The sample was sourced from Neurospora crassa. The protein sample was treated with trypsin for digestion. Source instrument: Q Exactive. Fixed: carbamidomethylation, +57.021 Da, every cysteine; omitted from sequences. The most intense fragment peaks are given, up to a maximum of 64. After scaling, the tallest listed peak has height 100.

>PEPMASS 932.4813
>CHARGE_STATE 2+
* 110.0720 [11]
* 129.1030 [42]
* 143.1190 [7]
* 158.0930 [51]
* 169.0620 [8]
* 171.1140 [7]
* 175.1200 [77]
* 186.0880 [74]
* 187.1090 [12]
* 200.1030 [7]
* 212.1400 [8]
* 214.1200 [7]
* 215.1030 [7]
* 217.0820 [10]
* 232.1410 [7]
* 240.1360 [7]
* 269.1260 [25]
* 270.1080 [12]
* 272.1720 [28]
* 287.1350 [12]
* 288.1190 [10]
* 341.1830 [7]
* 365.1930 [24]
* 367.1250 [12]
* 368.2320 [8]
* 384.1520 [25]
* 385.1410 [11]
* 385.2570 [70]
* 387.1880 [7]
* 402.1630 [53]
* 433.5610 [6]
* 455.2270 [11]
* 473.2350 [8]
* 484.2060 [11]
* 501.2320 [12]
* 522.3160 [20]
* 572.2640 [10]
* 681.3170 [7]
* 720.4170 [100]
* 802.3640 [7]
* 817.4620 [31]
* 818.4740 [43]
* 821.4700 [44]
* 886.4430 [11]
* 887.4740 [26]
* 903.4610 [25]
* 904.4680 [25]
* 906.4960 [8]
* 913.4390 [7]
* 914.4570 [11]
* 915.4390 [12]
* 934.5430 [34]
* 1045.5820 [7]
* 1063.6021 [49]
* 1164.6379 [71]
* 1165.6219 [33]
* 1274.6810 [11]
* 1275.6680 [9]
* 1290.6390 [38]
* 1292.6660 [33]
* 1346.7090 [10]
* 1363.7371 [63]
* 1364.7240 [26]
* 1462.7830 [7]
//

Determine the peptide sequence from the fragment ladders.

With a charge of 2+, the precursor at m/z 932.4813 amounts to 1862.948 Da as a neutral molecule.

Stepping through the y ions from the C-terminus, beginning from water plus a proton (19.018):
y1 175.1200: +156.1022 = R
y3 385.2570: +210.1370 = possibly L/I + P (order not shown)
y4 522.3160: +137.0590 = H
y6 720.4170: +198.1010 = possibly P + T (order not shown)
y7 821.4700: +101.0530 = T
y8 934.5430: +113.0730 = L/I
y9 1063.6021: +129.0591 = E
y10 1164.6379: +101.0358 = T
y12 1363.7371: +199.0992 = possibly A + Q (order not shown)
Gap between the last y ion and the whole peptide (MH+): 500.22 = a gap, left open

Here is the b series, read from the N-terminus and starting from a proton (1.007):
b2 186.0880: +185.0807 = possibly A + N, or G + Q (order not shown)
b3 287.1350: +101.0470 = T
b4 402.1630: +115.0280 = D
b5 501.2320: +99.0690 = V
b6 572.2640: +71.0320 = A

b 572.2640 plus y 1164.6379 differs from the neutral mass plus two protons by 128.06 = Q

Sequence with mass gaps: [185.0807 Da]TDVAQTELT[198.1010 Da]H[210.1370 Da]R. L is written for L/I.

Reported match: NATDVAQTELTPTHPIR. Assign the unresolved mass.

NA accounts for the 185.0807 gap (calc. 185.080).
PT accounts for the 198.1010 gap (calc. 198.100).
PI accounts for the 210.1370 gap (calc. 210.137).
The whole peptide comes to 1862.949 Da, against 1862.948 measured.

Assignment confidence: 99%
Marked peaks: 175.1200: y1; 385.2570: y3; 522.3160: y4; 720.4170: y6; 821.4700: y7; 934.5430: y8; 1063.6021: y9; 1164.6379: y10; 1363.7371: y12; 186.0880: b2; 287.1350: b3; 402.1630: b4; 501.2320: b5; 572.2640: b6; 368.2320: y3-NH3; 1045.5820: y9-H2O; 1274.6810: y11-H2O; 1275.6680: y11-NH3; 1346.7090: y12-NH3; 169.0620: b2-NH3; 269.1260: b3-H2O; 270.1080: b3-NH3; 384.1520: b4-H2O; 385.1410: b4-NH3; 484.2060: b5-NH3; 158.0930: a2; 473.2350: a5; 143.1190: internal-VA-CO; 171.1140: internal-VA; 187.1090: internal-DV-CO; 200.1030: internal-AQ; 215.1030: internal-DV; 217.0820: internal-TD; 288.1190: internal-ATD; 387.1880: internal-ATDV; 110.0720: imm. H